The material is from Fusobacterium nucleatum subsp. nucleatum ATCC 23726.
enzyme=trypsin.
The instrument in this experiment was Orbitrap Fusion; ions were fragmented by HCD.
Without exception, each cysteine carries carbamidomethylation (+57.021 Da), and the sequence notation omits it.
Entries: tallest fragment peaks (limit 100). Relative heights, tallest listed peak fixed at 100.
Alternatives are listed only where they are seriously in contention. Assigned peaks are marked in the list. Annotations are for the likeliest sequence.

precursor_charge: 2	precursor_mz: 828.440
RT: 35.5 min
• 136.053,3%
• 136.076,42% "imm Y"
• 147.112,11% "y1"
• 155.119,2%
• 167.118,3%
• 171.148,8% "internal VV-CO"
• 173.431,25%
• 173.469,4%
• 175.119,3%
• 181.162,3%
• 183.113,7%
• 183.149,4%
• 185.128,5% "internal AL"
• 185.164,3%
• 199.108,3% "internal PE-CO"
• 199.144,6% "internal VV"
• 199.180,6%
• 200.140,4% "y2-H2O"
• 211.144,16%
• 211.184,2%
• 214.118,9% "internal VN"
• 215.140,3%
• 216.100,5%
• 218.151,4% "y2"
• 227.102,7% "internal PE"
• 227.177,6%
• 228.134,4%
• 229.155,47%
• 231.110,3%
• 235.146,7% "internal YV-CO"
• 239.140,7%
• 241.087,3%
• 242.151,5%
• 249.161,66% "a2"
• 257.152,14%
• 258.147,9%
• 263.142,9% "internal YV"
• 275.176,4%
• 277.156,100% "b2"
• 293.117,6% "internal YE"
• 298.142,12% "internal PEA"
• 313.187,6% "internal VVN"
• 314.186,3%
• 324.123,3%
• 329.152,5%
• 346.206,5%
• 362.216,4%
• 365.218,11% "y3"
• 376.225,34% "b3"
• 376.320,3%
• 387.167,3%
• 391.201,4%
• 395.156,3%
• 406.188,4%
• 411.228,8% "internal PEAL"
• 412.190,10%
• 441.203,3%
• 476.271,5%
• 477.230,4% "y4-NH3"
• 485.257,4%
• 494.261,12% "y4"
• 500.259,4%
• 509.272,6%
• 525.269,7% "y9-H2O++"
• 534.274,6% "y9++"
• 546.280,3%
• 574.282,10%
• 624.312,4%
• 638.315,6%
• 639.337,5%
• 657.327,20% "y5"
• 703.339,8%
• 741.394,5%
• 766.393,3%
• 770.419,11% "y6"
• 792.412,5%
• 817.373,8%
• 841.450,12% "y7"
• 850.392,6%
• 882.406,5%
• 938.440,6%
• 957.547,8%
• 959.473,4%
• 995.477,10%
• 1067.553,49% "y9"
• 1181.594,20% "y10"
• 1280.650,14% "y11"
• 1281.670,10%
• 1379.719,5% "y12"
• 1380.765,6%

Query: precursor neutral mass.
1654.865 Da, obtained as 2 × (m/z − 1.00728).

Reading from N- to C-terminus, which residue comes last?
Lysine (K).

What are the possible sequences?
IYVVNPEALYEFAK (0.99)

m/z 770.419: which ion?
The annotation at m/z 770.419 is y6, which stands for the last 6 residues (LYEFAK), charge 1+.

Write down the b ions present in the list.
b2 and b3.

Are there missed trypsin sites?
The peptide contains none.